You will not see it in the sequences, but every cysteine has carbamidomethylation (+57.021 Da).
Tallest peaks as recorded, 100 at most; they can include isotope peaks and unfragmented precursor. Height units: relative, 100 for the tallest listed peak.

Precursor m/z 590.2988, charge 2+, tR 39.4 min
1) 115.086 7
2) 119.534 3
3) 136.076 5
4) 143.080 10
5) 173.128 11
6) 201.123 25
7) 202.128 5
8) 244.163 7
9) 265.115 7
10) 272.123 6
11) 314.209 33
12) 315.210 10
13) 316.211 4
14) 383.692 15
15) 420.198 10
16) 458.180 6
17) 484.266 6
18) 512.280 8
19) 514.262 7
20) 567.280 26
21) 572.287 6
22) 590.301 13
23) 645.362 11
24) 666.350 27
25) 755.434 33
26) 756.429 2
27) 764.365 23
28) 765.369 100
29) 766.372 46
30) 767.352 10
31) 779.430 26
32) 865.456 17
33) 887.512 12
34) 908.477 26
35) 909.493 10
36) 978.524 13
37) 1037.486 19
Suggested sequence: AAEELVFGTDK (prob. 99%)
Elemental formula: C52H82N12O19 | Calculated mass: 1178.5819 Da | Precursor mass error: +1.0 ppm | Intensity explained: 24% | Backbone bonds with an ion: 5 of 10 | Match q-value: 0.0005 | Protein's organism: Drosophila melanogaster | Order taken from the database: F7-K11
Ion assignments: y5 567.280; y6 666.350; y7 779.430; y8 908.477; b2 143.080; b3 272.123; b5 514.262; a2 115.086; prec++ 590.301

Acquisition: The sample originates from Drosophila melanogaster. Sample conditions: strain: S2 cells; material: nuclear extract; extract: immunoprecipitation eluate. Protease: trypsin. For these measurements the instrument was Orbitrap Fusion Lumos.